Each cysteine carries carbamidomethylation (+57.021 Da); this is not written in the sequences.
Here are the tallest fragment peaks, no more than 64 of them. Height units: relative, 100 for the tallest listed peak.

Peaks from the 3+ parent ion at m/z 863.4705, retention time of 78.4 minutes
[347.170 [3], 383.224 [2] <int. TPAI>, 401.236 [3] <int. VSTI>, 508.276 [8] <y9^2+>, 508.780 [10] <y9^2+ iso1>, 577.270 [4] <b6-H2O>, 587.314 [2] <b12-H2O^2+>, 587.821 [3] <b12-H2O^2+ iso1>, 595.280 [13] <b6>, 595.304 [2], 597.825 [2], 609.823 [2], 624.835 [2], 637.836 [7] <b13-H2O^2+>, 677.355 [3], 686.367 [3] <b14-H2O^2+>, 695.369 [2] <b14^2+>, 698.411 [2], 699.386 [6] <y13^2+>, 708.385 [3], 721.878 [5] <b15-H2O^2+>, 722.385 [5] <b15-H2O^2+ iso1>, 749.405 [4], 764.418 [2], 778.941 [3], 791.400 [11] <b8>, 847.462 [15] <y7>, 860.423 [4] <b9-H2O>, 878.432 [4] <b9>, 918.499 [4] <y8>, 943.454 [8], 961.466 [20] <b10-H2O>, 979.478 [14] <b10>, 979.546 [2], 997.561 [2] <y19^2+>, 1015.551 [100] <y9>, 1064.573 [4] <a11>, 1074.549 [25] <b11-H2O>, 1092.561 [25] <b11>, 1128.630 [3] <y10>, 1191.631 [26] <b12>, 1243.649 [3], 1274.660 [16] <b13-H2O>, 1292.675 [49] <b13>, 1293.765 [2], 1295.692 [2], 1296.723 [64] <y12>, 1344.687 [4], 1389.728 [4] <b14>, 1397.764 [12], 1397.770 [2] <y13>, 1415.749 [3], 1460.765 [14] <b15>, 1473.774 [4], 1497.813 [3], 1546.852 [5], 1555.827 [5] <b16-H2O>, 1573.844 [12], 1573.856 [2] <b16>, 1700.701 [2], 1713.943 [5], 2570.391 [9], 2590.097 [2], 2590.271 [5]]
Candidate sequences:
1. GHLESAPVSTIVTPAIPAPTNLQFK [99%]
Molecular formula: C118H190N30O35; Theoretical neutral mass: 2587.4010 Da; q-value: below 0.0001; Measured neutral mass: 2587.390 Da; Order not fixed by the main ion series: G1-A6, P7-V8, P19-K25

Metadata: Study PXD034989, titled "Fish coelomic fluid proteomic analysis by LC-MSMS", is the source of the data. Protein cleavage by trypsin. Instrument | timsTOF Pro.